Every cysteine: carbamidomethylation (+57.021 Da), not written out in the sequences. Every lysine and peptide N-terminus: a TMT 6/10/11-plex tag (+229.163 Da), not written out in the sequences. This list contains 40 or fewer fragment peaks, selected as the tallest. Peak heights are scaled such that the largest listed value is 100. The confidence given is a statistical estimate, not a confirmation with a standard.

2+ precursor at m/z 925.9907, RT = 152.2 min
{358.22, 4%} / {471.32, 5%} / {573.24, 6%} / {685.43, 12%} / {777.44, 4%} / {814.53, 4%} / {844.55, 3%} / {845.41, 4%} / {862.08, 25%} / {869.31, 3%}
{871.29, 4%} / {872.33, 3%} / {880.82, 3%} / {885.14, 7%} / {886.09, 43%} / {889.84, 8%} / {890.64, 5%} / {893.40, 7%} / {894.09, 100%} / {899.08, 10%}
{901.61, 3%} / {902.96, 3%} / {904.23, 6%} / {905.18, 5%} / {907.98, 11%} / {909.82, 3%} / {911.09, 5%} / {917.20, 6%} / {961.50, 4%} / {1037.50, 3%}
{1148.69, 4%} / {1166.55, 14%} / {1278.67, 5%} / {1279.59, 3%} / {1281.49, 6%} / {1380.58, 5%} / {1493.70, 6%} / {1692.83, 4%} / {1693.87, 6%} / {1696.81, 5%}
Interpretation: DQVMCIEQEIK
How sure: 0.55
Not ruled out: anything else [0.45]
Neutral mass: 1849.967 Da
Ions assigned: 358.22 (y(1)-H2O), 471.32 (y(2)-H2O), 685.43 (b(4)-H2O), 845.41 (b(5)-H2O), 917.20 (parent-H2O^2), 1148.69 (y(7))

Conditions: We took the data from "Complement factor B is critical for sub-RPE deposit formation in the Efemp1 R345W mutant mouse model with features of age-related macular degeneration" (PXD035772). The specimen is from Mus musculus. enzyme=trypsin. Instrument used: Orbitrap Fusion Lumos. Fragmentation used: CID. Fragment masses are of low resolution, good to about 0.5 m/z.